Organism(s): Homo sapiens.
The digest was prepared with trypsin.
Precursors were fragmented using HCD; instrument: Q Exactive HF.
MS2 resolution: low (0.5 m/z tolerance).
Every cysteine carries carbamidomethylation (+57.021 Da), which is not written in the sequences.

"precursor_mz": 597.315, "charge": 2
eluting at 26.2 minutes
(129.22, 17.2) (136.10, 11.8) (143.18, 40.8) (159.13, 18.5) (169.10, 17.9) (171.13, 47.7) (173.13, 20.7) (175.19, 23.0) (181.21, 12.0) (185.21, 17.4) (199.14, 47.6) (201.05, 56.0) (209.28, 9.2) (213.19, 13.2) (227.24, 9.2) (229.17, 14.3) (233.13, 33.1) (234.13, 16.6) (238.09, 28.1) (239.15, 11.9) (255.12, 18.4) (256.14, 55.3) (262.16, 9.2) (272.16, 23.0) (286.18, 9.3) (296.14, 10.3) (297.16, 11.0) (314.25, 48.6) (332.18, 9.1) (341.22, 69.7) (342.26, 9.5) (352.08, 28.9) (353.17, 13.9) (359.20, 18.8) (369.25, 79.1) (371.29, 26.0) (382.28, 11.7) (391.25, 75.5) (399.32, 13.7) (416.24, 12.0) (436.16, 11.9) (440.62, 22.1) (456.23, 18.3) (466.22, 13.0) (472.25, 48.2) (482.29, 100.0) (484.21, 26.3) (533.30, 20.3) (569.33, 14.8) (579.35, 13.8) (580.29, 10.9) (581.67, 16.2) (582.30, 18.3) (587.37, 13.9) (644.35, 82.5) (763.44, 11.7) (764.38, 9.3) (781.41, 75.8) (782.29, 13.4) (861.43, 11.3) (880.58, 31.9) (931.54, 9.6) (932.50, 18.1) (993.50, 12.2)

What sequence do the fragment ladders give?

A precursor at m/z 597.315 with charge 2+ means a neutral mass of 1192.615 Da.

y-ion series, C-terminus onward, starting at 19.018 (water plus a proton):
y1 175.19: +156.17 = R
y2 272.16: +96.97 = P
y3 359.20: +87.04 = S
y4 472.25: +113.05 = L/I
y5 587.37: +115.12 = D
y6 644.35: +56.98 = G
y7 781.41: +137.06 = H
y8 880.58: +99.17 = V
y9 993.50: +112.92 = L/I
The whole peptide (MH+) lies 200.12 above the last y ion, matching a gap (could be A + E, or L/I + S, or T + V, in either order)

Reading from the N-terminal end, the b series starts at a proton (1.007):
b2 201.05: +200.04 = a gap (could be A + E, or L/I + S, or T + V, in either order)
b3 314.25: +113.20 = L/I

From these steps alone: <200.04>LVHGDLSPR. L = Leu or Ile.

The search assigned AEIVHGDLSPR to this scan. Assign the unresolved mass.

Gap 200.04 -> AE (200.080)
Whole peptide: calculated 1192.620 Da, measured 1192.615.

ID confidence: very high
Identified fragments: a2 = 173.13; y1 = 175.19; b2 = 201.05; y2-NH3 = 255.12; y2 = 272.16; a3 = 286.18; b3-H2O = 296.14; b3 = 314.25; y3-H2O = 341.22; y3 = 359.20; y7²⁺ = 391.25; y4 = 472.25; y5-H2O = 569.33; a6 = 579.35; y5 = 587.37; y6 = 644.35; y7-H2O = 763.44; y7 = 781.41; y7 isotope = 782.29; y8 = 880.58; y9 = 993.50